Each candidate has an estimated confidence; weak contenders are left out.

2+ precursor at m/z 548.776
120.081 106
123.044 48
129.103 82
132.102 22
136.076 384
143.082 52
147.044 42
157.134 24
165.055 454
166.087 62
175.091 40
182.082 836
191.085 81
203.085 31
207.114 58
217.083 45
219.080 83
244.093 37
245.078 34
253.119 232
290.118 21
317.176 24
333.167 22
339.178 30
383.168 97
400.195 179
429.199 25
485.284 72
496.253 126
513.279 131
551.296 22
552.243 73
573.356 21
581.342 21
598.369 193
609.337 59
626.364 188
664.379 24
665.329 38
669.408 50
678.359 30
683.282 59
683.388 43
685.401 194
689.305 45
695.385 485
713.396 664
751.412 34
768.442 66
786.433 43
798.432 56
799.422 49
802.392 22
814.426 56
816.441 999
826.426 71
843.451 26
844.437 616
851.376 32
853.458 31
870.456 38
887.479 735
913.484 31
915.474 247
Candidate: NERLISMAY
P(correct): 99%
Also possible: none
Modified residues: none; Elemental formula: C47H77N13O15S; Theoretical neutral mass: 1095.5383 Da; Share of listed intensity explained: 77%; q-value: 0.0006; Neutral mass: 1095.537 Da; Stretches of unproven order: N1-E2
Annotation:
136.076,immonium Y
175.091,internal MA-CO
182.082,y1
191.085,internal SM-CO
203.085,internal MA
219.080,internal SM
244.093,b2
253.119,y2
290.118,internal SMA
383.168,b3-NH3
400.195,b3
485.284,a4
496.253,b4-NH3
513.279,b4
598.369,a5
609.337,b5-NH3
626.364,b5
685.401,a6
695.385,b6-H2O
713.396,b6
816.441,a7
826.426,b7-H2O
844.437,b7
853.458,y7
887.479,a8
915.474,b8

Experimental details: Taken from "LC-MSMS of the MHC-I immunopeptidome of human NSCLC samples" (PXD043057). organism=Homo sapiens. The sample: material: lung tumor tissue; clinical group: non-small cell lung carcinoma; extract: MHC class I immunoprecipitation (W6/32), eluted peptides. Keep in mind that nobody digested this sample with a protease before measuring it. For these measurements the instrument was orbitrap.